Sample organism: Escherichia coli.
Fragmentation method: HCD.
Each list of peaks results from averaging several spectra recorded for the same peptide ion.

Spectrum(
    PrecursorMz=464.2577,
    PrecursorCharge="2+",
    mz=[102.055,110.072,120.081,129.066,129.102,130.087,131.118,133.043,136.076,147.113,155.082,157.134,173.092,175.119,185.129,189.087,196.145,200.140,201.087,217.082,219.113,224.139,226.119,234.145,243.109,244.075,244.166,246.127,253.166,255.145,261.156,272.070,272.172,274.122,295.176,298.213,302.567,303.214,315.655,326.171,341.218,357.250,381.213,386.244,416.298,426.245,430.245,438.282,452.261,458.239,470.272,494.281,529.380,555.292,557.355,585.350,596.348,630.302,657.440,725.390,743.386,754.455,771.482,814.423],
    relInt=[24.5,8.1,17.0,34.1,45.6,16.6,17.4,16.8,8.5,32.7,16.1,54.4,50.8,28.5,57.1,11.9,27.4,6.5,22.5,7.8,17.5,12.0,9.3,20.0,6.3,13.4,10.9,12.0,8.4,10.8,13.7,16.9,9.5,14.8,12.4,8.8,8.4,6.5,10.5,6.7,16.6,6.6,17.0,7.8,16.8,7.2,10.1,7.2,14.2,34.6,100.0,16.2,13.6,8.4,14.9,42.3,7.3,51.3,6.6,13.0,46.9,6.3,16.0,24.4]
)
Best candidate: LALC(cam)PTPR, confident
Modified residues: carbamidomethylation on C4
Matched intensity: 39%
Order not fixed by the main ion series: none
Peak annotations: y4 (470.272); b2 (185.129); a2 (157.134); y5 (630.302); y6 (743.386); b4 (458.239); y1 (175.119); y7 (814.423); C(cam) immonium (133.043); y4-H2O (452.261); y2-NH3 (255.145); y5²⁺ (315.655); a4 (430.245); y2 (272.172); b3 (298.213); b5 (555.292)